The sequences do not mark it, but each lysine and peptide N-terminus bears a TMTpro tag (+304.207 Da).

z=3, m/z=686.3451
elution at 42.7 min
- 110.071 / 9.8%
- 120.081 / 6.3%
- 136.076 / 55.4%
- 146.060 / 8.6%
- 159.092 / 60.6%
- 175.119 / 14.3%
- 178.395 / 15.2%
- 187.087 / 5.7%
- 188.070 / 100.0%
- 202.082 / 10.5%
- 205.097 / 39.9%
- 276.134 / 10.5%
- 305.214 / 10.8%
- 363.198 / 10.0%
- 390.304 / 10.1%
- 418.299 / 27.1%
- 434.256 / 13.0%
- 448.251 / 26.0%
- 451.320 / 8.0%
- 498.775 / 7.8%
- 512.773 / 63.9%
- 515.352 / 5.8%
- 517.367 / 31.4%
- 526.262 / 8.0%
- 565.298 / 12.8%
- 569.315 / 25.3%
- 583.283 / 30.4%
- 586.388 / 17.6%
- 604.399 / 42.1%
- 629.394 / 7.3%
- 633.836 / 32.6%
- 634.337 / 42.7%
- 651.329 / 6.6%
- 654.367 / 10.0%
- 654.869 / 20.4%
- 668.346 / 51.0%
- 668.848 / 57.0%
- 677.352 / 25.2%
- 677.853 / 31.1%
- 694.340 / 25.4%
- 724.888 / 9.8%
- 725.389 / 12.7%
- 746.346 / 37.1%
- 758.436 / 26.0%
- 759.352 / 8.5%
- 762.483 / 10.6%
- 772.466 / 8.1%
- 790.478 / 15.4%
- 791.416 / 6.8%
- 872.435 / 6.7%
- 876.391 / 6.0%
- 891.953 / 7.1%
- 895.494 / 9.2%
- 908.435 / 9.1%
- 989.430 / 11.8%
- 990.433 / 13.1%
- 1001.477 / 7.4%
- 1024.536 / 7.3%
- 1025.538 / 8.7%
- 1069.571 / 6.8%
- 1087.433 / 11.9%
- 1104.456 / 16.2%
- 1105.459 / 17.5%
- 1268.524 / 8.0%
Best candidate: PINEHELESINSGGAW, 0.99
Elemental formula: C84[13C]7H138N22[15N]2O30
Explained intensity: 46%
Taxon: Saccharomyces cerevisiae
Precursor neutral mass: 2056.013 Da
Matched peaks:
205.097	y1+
276.134	y2+
515.352	b2+
629.394	b3+
758.436	b4+
895.494	b5+
448.251	b5++
1024.536	b6+
512.773	b6++
569.315	b7++
633.836	b8++
677.352	b9++
187.087	y1-H2O+
668.346	b9-H2O++
724.888	b10-H2O++
202.082	int SGG
110.071	imm(H)
159.092	imm(W)
305.214	intact tag
634.337	b8++ isotope
668.848	b9-H2O++ isotope
677.853	b9++ isotope
725.389	b10-H2O++ isotope
1025.538	b6+ isotope

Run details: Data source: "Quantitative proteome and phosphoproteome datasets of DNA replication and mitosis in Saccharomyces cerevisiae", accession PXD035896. Biological source: Saccharomyces cerevisiae. Sample conditions: strain: W303; material: cells; genotype: wild type; medium: YEPD (yeast extract, peptone, glucose); method: TMT isobaric labelling. Proteolysis: trypsin. Fragmentation: HCD.